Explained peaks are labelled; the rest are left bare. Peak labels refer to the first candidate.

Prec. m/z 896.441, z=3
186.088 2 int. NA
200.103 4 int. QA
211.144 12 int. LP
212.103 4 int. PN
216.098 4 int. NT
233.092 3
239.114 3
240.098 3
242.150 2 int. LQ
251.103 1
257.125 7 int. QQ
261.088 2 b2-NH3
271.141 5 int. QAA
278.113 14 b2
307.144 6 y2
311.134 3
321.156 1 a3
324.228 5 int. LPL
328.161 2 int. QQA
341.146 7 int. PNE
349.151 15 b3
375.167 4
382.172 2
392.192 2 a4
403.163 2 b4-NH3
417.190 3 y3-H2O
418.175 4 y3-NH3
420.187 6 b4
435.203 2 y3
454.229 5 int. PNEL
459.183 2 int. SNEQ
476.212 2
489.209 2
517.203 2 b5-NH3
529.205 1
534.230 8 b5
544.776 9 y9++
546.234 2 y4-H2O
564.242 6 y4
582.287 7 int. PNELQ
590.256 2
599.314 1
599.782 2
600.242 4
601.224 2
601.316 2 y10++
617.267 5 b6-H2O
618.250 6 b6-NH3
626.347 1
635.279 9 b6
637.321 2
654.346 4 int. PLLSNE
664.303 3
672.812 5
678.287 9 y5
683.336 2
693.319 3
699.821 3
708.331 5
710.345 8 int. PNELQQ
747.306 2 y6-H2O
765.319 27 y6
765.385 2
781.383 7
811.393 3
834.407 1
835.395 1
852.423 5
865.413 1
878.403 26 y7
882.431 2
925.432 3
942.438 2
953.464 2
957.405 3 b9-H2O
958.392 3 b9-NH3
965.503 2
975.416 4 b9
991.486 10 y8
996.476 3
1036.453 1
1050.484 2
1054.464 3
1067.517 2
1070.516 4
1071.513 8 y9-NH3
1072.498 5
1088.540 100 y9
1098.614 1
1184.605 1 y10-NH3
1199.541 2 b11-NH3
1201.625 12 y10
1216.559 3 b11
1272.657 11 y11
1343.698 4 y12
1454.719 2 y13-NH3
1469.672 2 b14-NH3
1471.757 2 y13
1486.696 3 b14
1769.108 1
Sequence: YNAANTPNELQQAALPLLSNEQC[Carbamidomethyl]K (very high)
PTMs: carbamidomethylation on C23; Molecular formula: C114H183N33O40S; Calculated mass: 2686.3021 Da; Cleavages seen: 18 of 23

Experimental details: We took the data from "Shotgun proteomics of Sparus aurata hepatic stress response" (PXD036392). Sample species: Sparus aurata. Experimental condition: material: liver; trial: net handling; time: 45 days. Enzyme used for proteolysis: trypsin. Mass spectrometer used: Q Exactive.